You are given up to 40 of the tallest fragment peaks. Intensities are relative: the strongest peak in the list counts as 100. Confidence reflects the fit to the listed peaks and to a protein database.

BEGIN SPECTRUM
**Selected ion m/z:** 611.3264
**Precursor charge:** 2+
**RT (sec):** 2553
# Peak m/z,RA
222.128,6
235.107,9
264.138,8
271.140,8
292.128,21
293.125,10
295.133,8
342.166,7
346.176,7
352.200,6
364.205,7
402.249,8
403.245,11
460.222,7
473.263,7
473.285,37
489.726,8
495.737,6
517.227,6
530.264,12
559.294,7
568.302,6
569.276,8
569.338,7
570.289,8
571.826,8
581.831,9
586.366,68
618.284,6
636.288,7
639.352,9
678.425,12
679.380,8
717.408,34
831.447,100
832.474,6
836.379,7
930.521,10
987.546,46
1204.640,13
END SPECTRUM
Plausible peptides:
1. SFGVNMLALNR (99%)
Monoisotopic mass: 1220.6336 Da | Precursor error: +3.8 ppm | Intensity explained: 64% | Backbone bonds with an ion: 7 of 10 | Protein: DNA gyrase subunit A (gyrA, A0A0H3C8L4) | Organism: Caulobacter vibrioides
Interpreted peaks:
y3	402.249
y4	473.285
y5	586.366
y6	717.408
y7	831.447
y8	930.521
y9	987.546
b2	235.107
b3	292.128
b6	636.288
y5-17	569.338
y10-17^2	559.294
a3	264.138
internal GVN	271.140

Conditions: The sample was taken from Caulobacter vibrioides NA1000. Experimental condition: strain: NA1000; medium: PYE. Enzymatic digestion was performed using trypsin. Instrument = timsTOF Pro.